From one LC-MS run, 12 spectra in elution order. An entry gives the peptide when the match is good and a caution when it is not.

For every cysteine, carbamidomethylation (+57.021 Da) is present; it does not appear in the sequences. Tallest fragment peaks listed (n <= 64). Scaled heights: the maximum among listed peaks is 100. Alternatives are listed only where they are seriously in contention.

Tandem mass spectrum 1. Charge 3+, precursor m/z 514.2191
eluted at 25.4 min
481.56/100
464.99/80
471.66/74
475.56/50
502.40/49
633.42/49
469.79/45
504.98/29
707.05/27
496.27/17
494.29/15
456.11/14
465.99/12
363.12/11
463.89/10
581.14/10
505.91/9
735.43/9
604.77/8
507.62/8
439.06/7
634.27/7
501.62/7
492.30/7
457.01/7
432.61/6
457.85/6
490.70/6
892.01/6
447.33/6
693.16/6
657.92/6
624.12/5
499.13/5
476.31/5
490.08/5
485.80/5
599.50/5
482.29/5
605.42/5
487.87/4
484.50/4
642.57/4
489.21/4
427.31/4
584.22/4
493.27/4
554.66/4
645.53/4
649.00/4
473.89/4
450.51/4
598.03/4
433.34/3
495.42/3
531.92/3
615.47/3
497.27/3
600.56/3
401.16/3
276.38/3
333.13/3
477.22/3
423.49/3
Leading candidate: AGFGTKGS[Phospho]SSSMTSR
Conf.: about even, 45%
Could also be: AGFGTKGSS[Phospho]SSMTSR (less likely, 35%); AGFGTKGSSS[Phospho]SMTSR (less likely, 20%)
The fragments leave the site open.
Fragment matches for the first candidate: 481.56 precursor-H3PO4(3+); 471.66 y13(3+) or b10-H2O(2+); 475.56 b11-H3PO4(2+); 633.42 y12(2+); 707.05 y13(2+); 494.29 y4; 363.12 y3; 581.14 y5; 735.43 y14(2+); 604.77 y11(2+); 495.42 y4 isotope; 333.13 b4

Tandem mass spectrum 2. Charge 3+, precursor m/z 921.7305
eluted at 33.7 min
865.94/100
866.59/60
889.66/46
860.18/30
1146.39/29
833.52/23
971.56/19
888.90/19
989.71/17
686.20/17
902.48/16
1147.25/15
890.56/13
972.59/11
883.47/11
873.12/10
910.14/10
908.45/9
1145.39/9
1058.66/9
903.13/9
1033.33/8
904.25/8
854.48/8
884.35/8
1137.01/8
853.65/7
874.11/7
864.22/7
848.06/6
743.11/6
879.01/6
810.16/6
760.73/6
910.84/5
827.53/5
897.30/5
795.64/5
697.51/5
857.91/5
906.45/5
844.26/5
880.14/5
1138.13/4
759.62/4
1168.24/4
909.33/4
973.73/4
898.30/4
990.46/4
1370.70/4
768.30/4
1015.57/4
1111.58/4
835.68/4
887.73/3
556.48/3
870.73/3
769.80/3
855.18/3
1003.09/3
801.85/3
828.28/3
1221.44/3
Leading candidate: APHS[Phospho]PESPGHSDNPQSSPDSLEASPR
Conf.: more likely than not, 80%
Could also be: APHSPES[Phospho]PGHSDNPQSSPDSLEASPR (less likely, 10%)
The fragments leave the site open.
Fragment matches for the first candidate: 865.94 y24(3+); 1146.39 y22(2+) or b11-H2O; 971.56 y9; 989.71 y19(2+); 686.20 y13(2+); 972.59 y9 isotope; 883.47 b8; 1145.39 y11; 1058.66 y10; 1033.33 y20(2+); 884.35 b8 isotope; 853.65 b16(2+); 848.06 b17-H3PO4(2+); 743.11 y14(2+); 759.62 y7; 1370.70 y13; 1003.09 b19(2+)

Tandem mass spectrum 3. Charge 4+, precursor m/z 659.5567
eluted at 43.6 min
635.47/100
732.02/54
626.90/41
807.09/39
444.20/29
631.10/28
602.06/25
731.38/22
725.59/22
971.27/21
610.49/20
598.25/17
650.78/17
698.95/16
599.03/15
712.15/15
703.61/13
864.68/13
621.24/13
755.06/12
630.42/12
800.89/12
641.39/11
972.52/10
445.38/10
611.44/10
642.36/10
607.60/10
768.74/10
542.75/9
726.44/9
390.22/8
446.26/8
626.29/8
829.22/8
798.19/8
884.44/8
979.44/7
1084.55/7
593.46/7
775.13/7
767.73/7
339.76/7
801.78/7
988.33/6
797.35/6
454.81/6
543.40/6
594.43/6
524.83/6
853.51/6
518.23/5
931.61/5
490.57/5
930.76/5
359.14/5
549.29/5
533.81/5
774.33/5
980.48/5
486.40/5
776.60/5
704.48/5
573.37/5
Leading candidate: ASREPHTEASFPLQESES[Phospho]PKEAK
Conf.: highly likely, 90%
Could also be: ASREPHTEASFPLQES[Phospho]ESPKEAK (less likely, 5%)
The fragments leave the site open.
Mods: phosphorylation on S18; Chemical formula: C109H172N31O43P; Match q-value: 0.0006; Order not shown by the fragments: A1-E4, P5-H6, A9-F11, P12-Q14, E15-S16, E17-E21, A22-K23
Fragment matches for the first candidate: 635.47 precursor-H3PO4(4+); 807.09 b21(3+); 444.20 b4; 731.38 y19(3+) or b20-H3PO4(3+); 712.15 y12(2+) or b13(2+); 864.68 y15(2+); 641.39 y6-H3PO4; 445.38 b4 isotope; 607.60 b11(2+); 542.75 y9(2+); 390.22 b7(2+); 884.44 b16(2+); 1084.55 y9; 339.76 b6(2+); 454.81 b8(2+)

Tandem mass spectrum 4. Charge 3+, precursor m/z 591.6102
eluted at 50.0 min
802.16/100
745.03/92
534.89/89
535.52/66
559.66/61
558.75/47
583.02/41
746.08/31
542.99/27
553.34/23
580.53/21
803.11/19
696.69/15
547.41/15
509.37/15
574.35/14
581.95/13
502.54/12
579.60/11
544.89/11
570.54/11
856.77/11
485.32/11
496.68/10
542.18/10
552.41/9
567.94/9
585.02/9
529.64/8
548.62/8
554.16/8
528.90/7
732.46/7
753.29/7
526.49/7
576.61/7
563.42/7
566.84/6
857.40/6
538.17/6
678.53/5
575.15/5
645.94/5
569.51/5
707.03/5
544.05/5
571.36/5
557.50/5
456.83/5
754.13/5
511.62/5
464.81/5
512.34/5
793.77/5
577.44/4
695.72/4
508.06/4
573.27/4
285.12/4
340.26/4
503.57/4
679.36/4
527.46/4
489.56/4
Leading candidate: AVNPTMAAPGS[Phospho]PSLSHR
Conf.: more likely than not, 65%
Could also be: AVNPTMAAPGSPS[Phospho]LSHR (less likely, 20%); AVNPTMAAPGSPSLS[Phospho]HR (less likely, 10%)
The fragments leave the site open.
Fragment matches for the first candidate: 802.16 y15(2+); 745.03 y14(2+); 534.89 y15(3+); 558.75 precursor-H3PO4(3+); 580.53 y11(2+); 509.37 y9(2+); 544.89 y10(2+); 645.94 y12(2+); 512.34 y4; 285.12 b3

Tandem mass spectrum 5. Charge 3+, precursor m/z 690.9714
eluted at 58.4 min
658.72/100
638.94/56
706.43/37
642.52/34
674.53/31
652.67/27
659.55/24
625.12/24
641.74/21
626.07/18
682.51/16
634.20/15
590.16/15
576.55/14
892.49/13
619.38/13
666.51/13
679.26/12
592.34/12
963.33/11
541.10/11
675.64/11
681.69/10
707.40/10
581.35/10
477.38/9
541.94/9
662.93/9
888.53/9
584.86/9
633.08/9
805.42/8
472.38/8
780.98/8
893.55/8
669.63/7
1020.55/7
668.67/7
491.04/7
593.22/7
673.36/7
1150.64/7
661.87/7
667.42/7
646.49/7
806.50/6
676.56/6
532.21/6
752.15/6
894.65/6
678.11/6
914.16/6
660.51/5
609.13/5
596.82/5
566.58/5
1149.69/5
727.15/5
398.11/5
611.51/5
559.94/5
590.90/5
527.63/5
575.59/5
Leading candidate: S[Phospho]QRYSSVYGASVSDEDLK
Conf.: about even, 40%
Could also be: SQRYS[Phospho]SVYGASVSDEDLK (less likely, 30%); SQRYSS[Phospho]VYGASVSDEDLK (less likely, 25%)
The fragments leave the site open.
Fragment matches for the first candidate: 658.72 precursor-H3PO4(3+); 706.43 y6; 674.53 b12-H2O(2+); 641.74 y12(2+); 634.20 b11(2+) or b12-H3PO4(2+); 590.16 b10(2+); 892.49 y8; 619.38 y5; 592.34 y11(2+); 963.33 y9 or b17(2+); 707.40 y6 isotope; 581.35 b10-H2O(2+); 477.38 b8-H3PO4(2+); 888.53 y16(2+) or b7; 584.86 b11-H3PO4(2+); 805.42 y7; 893.55 y8 isotope; 1020.55 y10; 678.11 b13-H3PO4(2+); 914.16 b17-H3PO4(2+); 727.15 b13(2+)

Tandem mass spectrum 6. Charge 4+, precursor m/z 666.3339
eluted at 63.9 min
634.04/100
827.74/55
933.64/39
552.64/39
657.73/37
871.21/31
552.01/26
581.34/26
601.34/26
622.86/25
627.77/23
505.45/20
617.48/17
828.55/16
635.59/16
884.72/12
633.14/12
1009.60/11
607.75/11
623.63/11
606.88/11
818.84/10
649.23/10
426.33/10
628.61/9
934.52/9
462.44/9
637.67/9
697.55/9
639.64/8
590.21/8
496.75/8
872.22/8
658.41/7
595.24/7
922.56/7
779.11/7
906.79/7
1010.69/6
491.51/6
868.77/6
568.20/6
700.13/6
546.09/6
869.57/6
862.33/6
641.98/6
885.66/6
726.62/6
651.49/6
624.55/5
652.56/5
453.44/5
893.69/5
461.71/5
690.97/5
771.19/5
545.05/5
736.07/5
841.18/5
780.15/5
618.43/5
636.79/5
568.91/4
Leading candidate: AADRLPNLASPSAEGPPRPS[Phospho]PGTAPR
Conf.: more likely than not, 70%
Could also be: AADRLPNLASPSAEGPPRPSPGT[Phospho]APR (less likely, 15%)
The fragments leave the site open.
Fragment matches for the first candidate: 827.74 y16(2+); 871.21 y17(2+); 581.34 y6-NH3 or y17(3+); 505.45 b10(2+); 635.59 y12(2+); 633.14 b13(2+); 1009.60 b10; 606.88 y11(2+); 426.33 b8(2+) or y4-H2O; 697.55 b14(2+); 922.56 b9; 1010.69 b10 isotope

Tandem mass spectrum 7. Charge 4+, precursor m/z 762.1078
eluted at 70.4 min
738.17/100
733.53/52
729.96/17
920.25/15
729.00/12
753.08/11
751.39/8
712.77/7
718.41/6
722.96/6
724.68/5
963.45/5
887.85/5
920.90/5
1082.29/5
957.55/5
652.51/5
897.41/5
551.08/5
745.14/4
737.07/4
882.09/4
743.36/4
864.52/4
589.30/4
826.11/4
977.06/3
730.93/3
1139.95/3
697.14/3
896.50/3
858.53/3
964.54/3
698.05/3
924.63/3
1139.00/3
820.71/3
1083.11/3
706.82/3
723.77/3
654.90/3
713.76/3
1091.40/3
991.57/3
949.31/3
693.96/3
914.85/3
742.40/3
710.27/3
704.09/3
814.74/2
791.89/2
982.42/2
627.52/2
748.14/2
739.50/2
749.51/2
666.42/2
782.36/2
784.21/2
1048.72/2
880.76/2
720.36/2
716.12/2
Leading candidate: TGEADLSHTSSDDESRAGT[Phospho]PSLVTYLKK
Conf.: less likely, 25%
Could also be: TGEADLSHTSSDDES[Phospho]RAGTPSLVTYLKK (less likely, 15%); TGEADLSHTSS[Phospho]DDESRAGTPSLVTYLKK (less likely, 15%); TGEADLS[Phospho]HTSSDDESRAGTPSLVTYLKK (less likely, 10%)
The fragments leave the site open.
Fragment matches for the first candidate: 920.25 y25(3+); 751.39 y6; 864.52 y7; 1048.72 y9

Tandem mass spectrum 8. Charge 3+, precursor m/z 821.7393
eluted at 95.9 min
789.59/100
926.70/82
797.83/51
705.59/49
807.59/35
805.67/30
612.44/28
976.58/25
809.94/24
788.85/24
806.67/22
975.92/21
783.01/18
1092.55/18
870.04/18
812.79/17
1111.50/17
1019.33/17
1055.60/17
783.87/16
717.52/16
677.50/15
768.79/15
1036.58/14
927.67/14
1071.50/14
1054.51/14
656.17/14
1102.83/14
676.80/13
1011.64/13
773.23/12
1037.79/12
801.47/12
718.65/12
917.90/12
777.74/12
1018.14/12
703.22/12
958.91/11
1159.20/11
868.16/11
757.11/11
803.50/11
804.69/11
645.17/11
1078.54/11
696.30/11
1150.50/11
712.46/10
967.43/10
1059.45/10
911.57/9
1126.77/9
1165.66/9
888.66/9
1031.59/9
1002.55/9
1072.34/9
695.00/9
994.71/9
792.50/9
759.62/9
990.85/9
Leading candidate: AEQLAVNGASLGPSIS[Phospho]EPDLTSVK
Conf.: highly likely, 85%
Could also be: AEQLAVNGASLGPS[Phospho]ISEPDLTSVK (less likely, 10%)
The fragments leave the site open.
Mods: phosphorylation on S16; Chemical formula: C102H172N27O41P; Order not shown by the fragments: A1-L4, A5-V6, N7-A9, S10-L11, G12-I15, P18-V23
Fragment matches for the first candidate: 926.70 y18(2+); 705.59 y13(2+); 805.67 y15(2+); 612.44 b6; 1055.60 y9; 1054.51 b11; 1011.64 y20(2+); 1159.20 b23(2+); 888.66 y8; 759.62 y7

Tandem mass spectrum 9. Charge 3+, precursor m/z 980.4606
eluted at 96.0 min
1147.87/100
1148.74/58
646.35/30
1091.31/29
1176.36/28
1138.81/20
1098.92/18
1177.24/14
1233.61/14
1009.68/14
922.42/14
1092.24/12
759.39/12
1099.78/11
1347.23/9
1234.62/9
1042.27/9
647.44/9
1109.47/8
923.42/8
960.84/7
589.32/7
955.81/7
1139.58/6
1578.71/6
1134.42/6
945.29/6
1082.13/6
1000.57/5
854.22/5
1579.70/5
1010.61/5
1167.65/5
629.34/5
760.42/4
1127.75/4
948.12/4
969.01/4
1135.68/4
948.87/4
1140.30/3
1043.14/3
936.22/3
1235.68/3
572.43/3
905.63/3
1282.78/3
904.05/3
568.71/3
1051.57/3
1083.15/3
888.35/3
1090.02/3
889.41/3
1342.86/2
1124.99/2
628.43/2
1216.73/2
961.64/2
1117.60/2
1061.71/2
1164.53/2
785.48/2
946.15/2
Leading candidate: RT[Phospho]PSLLEQEVKPSTELEYLGPDEND
Conf.: about even, 50%
Could also be: RTPS[Phospho]LLEQEVKPSTELEYLGPDEND (about even, 40%)
The fragments leave the site open.
Fragment matches for the first candidate: 1147.87 b19(2+); 646.35 y6; 1091.31 b18(2+); 1176.36 b20(2+); 1138.81 b19-H2O(2+); 1098.92 b19-H3PO4(2+); 1233.61 b10; 1009.68 b17(2+); 922.42 y8; 759.39 y7; 1234.62 b10 isotope; 1042.27 b18-H3PO4(2+); 647.44 y6 isotope; 923.42 y8 isotope; 960.84 b17-H3PO4(2+); 589.32 y5; 1578.71 y14; 1579.70 y14 isotope; 760.42 y7 isotope; 1135.68 b10-H3PO4; 1051.57 y9; 1117.60 b9-NH3; 1164.53 y10

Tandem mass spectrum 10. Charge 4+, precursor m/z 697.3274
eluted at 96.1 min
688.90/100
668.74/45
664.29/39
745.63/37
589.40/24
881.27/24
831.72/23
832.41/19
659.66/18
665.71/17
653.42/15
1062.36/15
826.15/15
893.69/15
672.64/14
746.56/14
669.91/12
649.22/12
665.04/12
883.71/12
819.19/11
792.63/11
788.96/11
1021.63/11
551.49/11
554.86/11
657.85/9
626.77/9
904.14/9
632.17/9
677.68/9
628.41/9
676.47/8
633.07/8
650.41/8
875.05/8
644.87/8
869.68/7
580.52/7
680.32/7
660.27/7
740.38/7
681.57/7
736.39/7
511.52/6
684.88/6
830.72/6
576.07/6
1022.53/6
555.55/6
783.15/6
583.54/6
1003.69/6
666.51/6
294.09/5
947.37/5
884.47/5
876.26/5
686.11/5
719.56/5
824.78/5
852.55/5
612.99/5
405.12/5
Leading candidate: KRIEGGSS[Phospho]NVFSM[Oxidation]FEQTQIQEFK
Conf.: about even, 55%
Could also be: KRIEGGS[Phospho]SNVFSM[Oxidation]FEQTQIQEFK (less likely, 25%); KRIEGGSSNVFS[Phospho]M[Oxidation]FEQTQIQEFK (less likely, 20%)
The fragments leave the site open.
Fragment matches for the first candidate: 745.63 b13(2+); 1062.36 b18(2+); 893.69 y7; 883.71 b15(2+); 819.19 b14(2+); 792.63 y6; 788.96 b20(3+); 1021.63 y8; 551.49 y4; 554.86 b10(2+); 632.17 b16(3+); 628.41 b11(2+); 511.52 y8(2+); 576.07 y9(2+); 1022.53 y8 isotope; 1003.69 y8-H2O

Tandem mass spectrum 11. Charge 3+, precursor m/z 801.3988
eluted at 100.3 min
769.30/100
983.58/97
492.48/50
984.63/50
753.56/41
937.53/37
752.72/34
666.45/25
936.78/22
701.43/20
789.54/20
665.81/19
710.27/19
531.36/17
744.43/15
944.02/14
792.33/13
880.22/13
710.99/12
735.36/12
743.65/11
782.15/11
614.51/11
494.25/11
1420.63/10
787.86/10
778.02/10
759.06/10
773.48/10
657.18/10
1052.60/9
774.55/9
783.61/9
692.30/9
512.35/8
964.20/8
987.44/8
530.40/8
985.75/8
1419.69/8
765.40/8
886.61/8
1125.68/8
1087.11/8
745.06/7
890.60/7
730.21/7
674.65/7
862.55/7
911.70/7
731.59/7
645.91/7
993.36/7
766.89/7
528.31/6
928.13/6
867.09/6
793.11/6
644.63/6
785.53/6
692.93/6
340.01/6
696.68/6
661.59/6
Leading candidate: ETPTTPS[Phospho]PEGVTAAPLEIPISSK
Conf.: more likely than not, 80%
Could also be: ETPTT[Phospho]PSPEGVTAAPLEIPISSK (less likely, 10%)
The fragments leave the site open.
Fragment matches for the first candidate: 983.58 y9; 492.48 y9(2+); 984.63 y9 isotope; 936.78 b18(2+) or y18(2+); 701.43 b14-H2O(2+); 665.81 b13-H2O(2+); 710.27 b14(2+) or b15-H3PO4(2+); 531.36 y5; 880.22 b17(2+) or y17-NH3(2+); 759.06 b15(2+); 773.48 y7; 692.30 y14(2+); 512.35 b5-H2O; 987.44 y19(2+); 530.40 b5; 1419.69 b14; 886.61 y8; 1125.68 y11; 674.65 b13(2+); 644.63 y6; 661.59 b14-H3PO4(2+)

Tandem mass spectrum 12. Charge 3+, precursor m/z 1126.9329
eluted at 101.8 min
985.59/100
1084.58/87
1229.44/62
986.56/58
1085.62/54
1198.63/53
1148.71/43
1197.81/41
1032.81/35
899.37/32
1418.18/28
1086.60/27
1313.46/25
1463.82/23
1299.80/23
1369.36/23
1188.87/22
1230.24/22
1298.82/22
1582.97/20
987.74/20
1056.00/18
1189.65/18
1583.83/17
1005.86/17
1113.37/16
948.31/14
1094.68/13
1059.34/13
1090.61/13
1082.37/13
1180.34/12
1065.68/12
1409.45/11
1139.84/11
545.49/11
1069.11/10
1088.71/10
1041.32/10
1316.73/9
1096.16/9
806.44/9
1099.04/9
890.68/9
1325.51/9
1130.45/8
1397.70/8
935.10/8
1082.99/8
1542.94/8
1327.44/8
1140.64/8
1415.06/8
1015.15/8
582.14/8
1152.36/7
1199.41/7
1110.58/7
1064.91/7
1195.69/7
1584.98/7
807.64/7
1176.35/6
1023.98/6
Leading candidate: SVPAVTSLS[Phospho]PPKAPVAPSNEATIVPTEIPTSLK
Conf.: about even, 45%
Could also be: SVPAVTS[Phospho]LSPPKAPVAPSNEATIVPTEIPTSLK (less likely, 20%); S[Phospho]VPAVTSLSPPKAPVAPSNEATIVPTEIPTSLK (less likely, 15%); SVPAVT[Phospho]SLSPPKAPVAPSNEATIVPTEIPTSLK (less likely, 5%)
The fragments leave the site open.
Fragment matches for the first candidate: 985.59 y9; 1084.58 y10; 1229.44 y24(2+); 986.56 y9 isotope; 1085.62 y10 isotope; 1197.81 y11 or b24(2+); 1032.81 y20(2+) or y30(3+); 899.37 y17(2+); 1418.18 b28(2+); 1369.36 y26(2+); 1188.87 b24-H2O(2+); 1298.82 y12; 1582.97 b16; 1583.83 b16 isotope; 1005.86 b20(2+); 1094.68 precursor-H3PO4(3+); 545.49 y5; 1041.32 b21(2+); 1099.04 b23-H3PO4(2+)

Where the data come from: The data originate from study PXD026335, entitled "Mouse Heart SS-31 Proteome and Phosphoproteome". Taxon: Mus musculus. The study asks how aging changes the heart proteome and phosphoproteome in mice, and whether the mitochondria-targeted peptide elamipretide (SS-31) reverses these changes. Hearts from young mice, old mice, and old mice treated with elamipretide for 8 weeks were analysed by label-free shotgun proteomics. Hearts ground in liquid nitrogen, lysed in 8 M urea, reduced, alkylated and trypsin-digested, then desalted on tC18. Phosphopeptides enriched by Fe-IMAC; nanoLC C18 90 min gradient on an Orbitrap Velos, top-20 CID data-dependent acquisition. Recorded for this sample: material: heart; extract: phosphopeptide enrichment (Fe-IMAC); method: LTQ Orbitrap Velos, CID ion trap MS/MS. Peptides were generated by digestion with trypsin. How were the ions fragmented? By CID. Fragment tolerance: 0.5 m/z.